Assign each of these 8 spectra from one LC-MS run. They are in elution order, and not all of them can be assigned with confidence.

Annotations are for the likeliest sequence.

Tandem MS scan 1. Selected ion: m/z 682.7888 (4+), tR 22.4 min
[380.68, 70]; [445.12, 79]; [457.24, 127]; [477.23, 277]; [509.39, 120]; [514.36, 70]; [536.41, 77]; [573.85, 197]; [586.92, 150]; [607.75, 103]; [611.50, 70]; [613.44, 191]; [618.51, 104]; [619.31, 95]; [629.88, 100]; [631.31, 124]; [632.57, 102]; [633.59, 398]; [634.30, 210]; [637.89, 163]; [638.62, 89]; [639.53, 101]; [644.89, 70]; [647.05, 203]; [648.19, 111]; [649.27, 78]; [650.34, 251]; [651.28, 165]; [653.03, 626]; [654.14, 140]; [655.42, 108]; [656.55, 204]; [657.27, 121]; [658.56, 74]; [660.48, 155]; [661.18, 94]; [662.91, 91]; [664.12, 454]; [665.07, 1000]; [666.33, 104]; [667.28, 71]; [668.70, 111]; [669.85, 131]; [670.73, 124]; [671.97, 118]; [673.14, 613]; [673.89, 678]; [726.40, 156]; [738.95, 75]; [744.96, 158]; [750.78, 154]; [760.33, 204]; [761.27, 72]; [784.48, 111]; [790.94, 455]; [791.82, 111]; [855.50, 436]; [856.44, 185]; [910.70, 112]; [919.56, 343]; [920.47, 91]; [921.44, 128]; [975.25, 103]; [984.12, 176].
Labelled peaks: 380.68 is b7^2, 445.12 is b8^2, 457.24 is y4-H2O, 477.23 is b4, 509.39 is b9^2, 573.85 is b10^2, 631.31 is b6, 668.70 is y11^2, 726.40 is y12^2, 760.33 is b7, 761.27 is b7+i, 790.94 is y13^2, 855.50 is y14^2, 919.56 is y15^2, 984.12 is y16^2
Sequence: HIPEPGEEQEEDTEEEEDEDGRK picked at isotope +2
Estimated probability: 0.90
Bond coverage: 8 of 22; Order not fixed by the main ion series: H1-E4, P5-G6, T13-K23

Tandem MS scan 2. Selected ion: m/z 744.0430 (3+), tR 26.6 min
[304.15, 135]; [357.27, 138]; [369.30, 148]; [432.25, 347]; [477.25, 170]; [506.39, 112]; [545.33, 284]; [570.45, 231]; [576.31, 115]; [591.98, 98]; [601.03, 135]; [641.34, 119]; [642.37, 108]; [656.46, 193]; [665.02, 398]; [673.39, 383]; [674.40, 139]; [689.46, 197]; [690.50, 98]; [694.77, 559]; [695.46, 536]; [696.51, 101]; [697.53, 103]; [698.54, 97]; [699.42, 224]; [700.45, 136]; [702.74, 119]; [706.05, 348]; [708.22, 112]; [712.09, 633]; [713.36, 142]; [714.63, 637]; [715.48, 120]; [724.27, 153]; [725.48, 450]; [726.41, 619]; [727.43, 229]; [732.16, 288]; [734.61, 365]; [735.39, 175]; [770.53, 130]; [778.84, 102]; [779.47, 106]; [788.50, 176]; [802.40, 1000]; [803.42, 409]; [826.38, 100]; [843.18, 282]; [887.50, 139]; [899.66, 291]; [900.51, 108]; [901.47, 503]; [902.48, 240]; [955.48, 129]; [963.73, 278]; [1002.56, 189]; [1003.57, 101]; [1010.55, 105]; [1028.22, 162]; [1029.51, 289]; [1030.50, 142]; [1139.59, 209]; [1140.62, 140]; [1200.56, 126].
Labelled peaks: 304.15 is y2, 432.25 is y3, 545.33 is y4, 570.45 is b5, 591.98 is b12-H2O^2, 601.03 is b12^2, 641.34 is b6, 665.02 is b13^2, 673.39 is y5, 674.40 is y5+i, 706.05 is y19^3 or b14-NH3^2, 714.63 is b14^2, 778.84 is b15^2, 802.40 is y6, 803.42 is y6+i, 826.38 is b8, 843.18 is b16^2, 899.66 is b17^2, 901.47 is y7, 902.48 is y7+i, 955.48 is b9, 963.73 is b18^2, 1028.22 is b19^2, 1029.51 is y8, 1030.50 is y8+i, 1200.56 is b12
Sequence: LKEAQANAESSAQVEQLQER picked at isotope +1
Estimated probability: 0.99
Bond coverage: 12 of 19; Order not fixed by the main ion series: L1-Q5, N7-A8, S10-A12

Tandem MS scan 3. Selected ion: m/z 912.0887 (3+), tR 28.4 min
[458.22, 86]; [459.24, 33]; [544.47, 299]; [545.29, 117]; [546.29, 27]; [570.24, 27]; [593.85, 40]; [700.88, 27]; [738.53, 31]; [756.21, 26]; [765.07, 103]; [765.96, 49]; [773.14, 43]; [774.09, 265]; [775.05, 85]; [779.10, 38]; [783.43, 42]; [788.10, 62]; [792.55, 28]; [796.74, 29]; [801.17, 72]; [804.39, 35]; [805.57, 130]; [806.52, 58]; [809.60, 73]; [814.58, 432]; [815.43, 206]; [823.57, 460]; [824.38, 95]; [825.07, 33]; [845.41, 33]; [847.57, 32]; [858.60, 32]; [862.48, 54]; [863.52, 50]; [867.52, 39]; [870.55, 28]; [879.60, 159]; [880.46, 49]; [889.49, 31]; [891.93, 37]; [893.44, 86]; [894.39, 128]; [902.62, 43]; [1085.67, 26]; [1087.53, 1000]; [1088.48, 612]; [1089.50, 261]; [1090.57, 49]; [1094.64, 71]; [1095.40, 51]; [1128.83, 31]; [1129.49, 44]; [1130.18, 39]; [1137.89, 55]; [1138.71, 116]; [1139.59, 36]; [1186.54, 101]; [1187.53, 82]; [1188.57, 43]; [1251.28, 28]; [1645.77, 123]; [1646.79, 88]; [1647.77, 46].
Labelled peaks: 458.22 is y4 or b4, 544.47 is y10^2, 545.29 is y5, 546.29 is y5+i, 738.53 is b16^2, 765.07 is b17-H2O^2 or y15^2, 774.09 is b17^2, 804.39 is y7, 814.58 is b18-H2O^2, 823.57 is b18^2, 845.41 is b9, 858.60 is y17^2, 1087.53 is y10 or y23^2, 1094.64 is b23^2, 1251.28 is b26^2, 1645.77 is b18, 1646.79 is b18+i
Sequence: KEEATGSAAATEGASNAVPADC(cam)VSPEGR picked at isotope +2
Estimated probability: 0.90
Bond coverage: 8 of 27; Order not fixed by the main ion series: K1-A9, A10-T11, E12-N16, P19-D21, C22-V23, S24-E26, G27-R28

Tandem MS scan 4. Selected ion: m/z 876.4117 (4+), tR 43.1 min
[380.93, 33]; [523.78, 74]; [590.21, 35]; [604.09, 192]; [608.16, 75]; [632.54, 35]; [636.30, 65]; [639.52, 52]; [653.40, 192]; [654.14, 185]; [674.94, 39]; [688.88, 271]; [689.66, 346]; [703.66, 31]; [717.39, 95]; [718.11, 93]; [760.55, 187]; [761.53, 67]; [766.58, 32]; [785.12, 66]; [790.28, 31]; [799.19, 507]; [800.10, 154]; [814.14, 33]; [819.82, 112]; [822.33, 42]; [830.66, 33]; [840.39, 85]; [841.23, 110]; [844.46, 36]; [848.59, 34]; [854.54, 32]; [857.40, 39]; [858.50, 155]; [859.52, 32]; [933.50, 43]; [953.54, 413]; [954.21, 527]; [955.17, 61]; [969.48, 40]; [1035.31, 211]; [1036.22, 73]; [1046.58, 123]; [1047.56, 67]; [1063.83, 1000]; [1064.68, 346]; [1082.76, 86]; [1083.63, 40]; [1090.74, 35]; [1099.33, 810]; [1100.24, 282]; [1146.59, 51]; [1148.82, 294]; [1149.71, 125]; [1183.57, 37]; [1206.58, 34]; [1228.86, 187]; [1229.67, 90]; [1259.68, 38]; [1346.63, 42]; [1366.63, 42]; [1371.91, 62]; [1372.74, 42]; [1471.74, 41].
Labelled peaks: 380.93 is y6^2, 523.78 is b9^2, 604.09 is b10^2 or y16^3, 653.40 is b11^2, 688.88 is b12^2, 717.39 is b13^2, 760.55 is y6, 761.53 is y6+i, 799.19 is b14^2, 819.82 is y22^3, 840.39 is y15^2, 858.50 is b7-H2O or y7-NH3, 933.50 is b8, 953.54 is y17^2, 1035.31 is y18^2, 1046.58 is b9, 1047.56 is b9+i, 1063.83 is y19^2, 1082.76 is y29^3, 1099.33 is y20^2, 1148.82 is y21^2, 1206.58 is b10, 1228.86 is y22^2, 1259.68 is y11, 1371.91 is b25^2, 1471.74 is y13
Sequence: KQHGDYFGIC(cam)VAGYPEAHPDGIVDDPEQMKK picked at isotope +1
Estimated probability: 0.90
Bond coverage: 12 of 30; Order not fixed by the main ion series: K1-Q2, H3-G8, P15-E16, A17-H18, P19-D20, G21-D25, P26-K31

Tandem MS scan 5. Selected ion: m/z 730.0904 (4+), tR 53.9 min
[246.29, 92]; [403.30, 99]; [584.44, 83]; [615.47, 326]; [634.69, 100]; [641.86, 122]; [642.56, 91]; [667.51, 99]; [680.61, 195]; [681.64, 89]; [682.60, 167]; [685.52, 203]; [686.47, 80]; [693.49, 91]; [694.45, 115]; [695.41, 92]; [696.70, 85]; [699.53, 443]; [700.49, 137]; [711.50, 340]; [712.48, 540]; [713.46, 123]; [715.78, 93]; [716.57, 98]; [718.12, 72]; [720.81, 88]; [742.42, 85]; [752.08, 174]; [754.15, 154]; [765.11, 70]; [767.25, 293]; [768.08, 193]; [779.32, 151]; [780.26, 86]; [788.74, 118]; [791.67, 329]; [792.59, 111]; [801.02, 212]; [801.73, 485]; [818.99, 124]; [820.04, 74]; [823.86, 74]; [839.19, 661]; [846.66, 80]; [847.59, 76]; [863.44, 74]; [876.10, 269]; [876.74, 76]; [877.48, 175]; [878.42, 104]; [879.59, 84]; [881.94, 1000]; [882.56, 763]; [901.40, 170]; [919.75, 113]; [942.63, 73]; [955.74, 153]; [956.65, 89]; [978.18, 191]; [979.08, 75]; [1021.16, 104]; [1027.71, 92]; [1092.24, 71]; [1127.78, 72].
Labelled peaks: 403.30 is b3, 641.86 is y10^2, 685.52 is y17^3, 699.53 is y11^2, 839.19 is y21^3, 863.44 is b7, 877.48 is y7, 878.42 is y7+i, 881.94 is y22^3, 919.75 is y23^3, 942.63 is y15^2, 978.18 is y16^2, 1027.71 is y17^2, 1092.24 is y18^2, 1127.78 is y19^2
Sequence: C(cam)LELFAEVAENKDDYNKFYESFGK picked at isotope +1
Estimated probability: 0.90
Competing matches: C(cam)LELFAEVAEN(deam)KDDYNKFYESFGK, 0.05
Deamidation and a 13C precursor both add about 1 Da.
Bond coverage: 11 of 23; Order not fixed by the main ion series: L4-F5, E10-D13, Y15-K17, F18-K24

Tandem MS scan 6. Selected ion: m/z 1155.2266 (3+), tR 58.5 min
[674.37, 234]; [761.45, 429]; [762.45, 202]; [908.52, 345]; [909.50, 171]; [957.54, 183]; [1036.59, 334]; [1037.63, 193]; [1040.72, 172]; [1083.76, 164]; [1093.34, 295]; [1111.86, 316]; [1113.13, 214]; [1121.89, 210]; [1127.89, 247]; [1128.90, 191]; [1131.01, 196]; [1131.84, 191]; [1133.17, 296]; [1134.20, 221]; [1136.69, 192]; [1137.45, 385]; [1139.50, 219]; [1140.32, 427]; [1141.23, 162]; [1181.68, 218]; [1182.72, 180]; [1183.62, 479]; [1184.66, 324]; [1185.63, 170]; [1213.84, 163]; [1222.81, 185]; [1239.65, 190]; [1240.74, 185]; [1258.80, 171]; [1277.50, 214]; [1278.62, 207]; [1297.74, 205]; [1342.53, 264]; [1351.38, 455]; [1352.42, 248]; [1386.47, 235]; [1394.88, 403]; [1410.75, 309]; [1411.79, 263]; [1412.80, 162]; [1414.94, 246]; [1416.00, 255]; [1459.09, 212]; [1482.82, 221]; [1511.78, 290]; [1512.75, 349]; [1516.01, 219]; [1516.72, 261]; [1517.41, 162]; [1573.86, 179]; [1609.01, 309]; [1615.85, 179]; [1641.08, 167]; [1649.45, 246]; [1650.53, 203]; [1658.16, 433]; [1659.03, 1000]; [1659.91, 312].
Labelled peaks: 674.37 is y7, 761.45 is y8, 762.45 is y8+i, 908.52 is y9, 909.50 is y9+i, 957.54 is b9, 1036.59 is y10, 1037.63 is y10+i, 1083.76 is b20^2, 1140.32 is b21^2, 1183.62 is y11, 1184.66 is y11+i, 1213.84 is b22^2, 1258.80 is b12, 1351.38 is b24^2, 1394.88 is b25^2, 1410.75 is y13, 1411.79 is y13+i, 1416.00 is y26^2, 1511.78 is y14, 1609.01 is b30^2, 1615.85 is b15, 1649.45 is b31-H2O^2, 1658.16 is b31^2
Sequence: KADMVSPDLSLTN(deam)LESTFTNLM(ox)QFSGGENAVK picked at isotope +2
Estimated probability: 0.70
Competing matches: KADMVSPDLSLTNLESTFTN(deam)LM(ox)QFSGGENAVK picked at isotope +2, 0.20

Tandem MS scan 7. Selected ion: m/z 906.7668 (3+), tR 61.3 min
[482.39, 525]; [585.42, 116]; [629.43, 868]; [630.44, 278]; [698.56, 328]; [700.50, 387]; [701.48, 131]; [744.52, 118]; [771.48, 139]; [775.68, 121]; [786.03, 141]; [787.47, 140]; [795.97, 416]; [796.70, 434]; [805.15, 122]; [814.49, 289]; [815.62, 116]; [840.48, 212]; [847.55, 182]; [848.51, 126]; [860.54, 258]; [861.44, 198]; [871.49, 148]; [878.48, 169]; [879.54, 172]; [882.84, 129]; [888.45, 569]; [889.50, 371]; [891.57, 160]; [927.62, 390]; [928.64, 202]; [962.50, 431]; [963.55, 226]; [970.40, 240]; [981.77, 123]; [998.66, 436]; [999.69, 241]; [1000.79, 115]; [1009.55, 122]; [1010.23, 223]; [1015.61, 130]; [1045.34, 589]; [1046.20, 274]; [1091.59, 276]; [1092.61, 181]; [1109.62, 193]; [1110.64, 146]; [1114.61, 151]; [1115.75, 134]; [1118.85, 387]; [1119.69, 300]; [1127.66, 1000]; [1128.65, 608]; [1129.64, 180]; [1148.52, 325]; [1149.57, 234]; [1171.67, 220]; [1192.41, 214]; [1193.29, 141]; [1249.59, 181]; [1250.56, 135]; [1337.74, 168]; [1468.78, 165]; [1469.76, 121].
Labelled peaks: 482.39 is y3, 629.43 is y4, 630.44 is y4+i, 700.50 is y5, 701.48 is y5+i, 795.97 is y13^2, 805.15 is b16-H2O^2, 814.49 is b8, 815.62 is b8+i, 847.55 is y6, 848.51 is y6+i, 860.54 is y14^2, 878.48 is b17^2, 927.62 is b9, 928.64 is b9+i, 962.50 is y7, 963.55 is y7+i, 998.66 is b10, 999.69 is b10+i, 1009.55 is b19^2, 1045.34 is b20^2, 1091.59 is y8, 1092.61 is y8+i, 1109.62 is b21-H2O^2 or b11-H2O, 1118.85 is b21^2, 1127.66 is b11, 1128.65 is b11+i, 1148.52 is y9, 1149.57 is y9+i, 1192.41 is b22^2, 1249.59 is y10, 1250.56 is y10+i, 1337.74 is b13, 1468.78 is b14, 1469.76 is b14+i
Sequence: LFGPEAAQIAEPLMTGEDFAFFC(cam)R picked at isotope +1
Estimated probability: 0.99
Bond coverage: 14 of 23; Order not fixed by the main ion series: L1-Q8, P12-L13, C23-R24

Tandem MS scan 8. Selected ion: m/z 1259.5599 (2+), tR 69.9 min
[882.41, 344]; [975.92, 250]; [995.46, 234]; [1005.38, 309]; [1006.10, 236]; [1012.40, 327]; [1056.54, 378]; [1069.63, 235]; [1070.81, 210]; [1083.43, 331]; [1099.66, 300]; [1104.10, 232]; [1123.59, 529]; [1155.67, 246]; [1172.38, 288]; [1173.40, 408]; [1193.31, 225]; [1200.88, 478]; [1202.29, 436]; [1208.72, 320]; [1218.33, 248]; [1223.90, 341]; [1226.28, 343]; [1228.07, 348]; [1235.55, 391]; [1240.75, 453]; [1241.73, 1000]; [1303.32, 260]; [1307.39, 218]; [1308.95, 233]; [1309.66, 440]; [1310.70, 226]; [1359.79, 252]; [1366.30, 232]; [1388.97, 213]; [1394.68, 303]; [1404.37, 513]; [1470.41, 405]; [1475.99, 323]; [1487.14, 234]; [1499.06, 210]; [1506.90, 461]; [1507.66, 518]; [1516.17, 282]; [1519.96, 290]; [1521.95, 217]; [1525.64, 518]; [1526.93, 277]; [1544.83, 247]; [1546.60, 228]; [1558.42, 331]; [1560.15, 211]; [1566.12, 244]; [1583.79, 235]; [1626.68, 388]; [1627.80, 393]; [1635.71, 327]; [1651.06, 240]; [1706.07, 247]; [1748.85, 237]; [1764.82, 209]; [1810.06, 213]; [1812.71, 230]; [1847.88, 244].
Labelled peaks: 882.41 is y8, 995.46 is y9, 1123.59 is y11, 1309.66 is y12, 1310.70 is y12+i, 1394.68 is b11, 1525.64 is y14, 1626.68 is y15, 1627.80 is y15+i, 1635.71 is b14, 1812.71 is y16
Sequence: DEAFELWTSEWGALYEEGSAAR picked at isotope +1
Estimated probability: 0.80

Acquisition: The biological material was derived from Chlamydomonas reinhardtii. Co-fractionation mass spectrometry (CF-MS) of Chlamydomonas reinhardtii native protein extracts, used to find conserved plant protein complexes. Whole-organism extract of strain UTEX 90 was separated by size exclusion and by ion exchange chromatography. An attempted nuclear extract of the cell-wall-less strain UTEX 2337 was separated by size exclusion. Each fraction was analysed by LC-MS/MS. Recorded for this sample: run type: fraction series; material: whole cells; fraction: 50. The protein sample was treated with trypsin for digestion. The fragments were produced by CID. Fragments were measured at unit resolution, so match them within 0.5 m/z.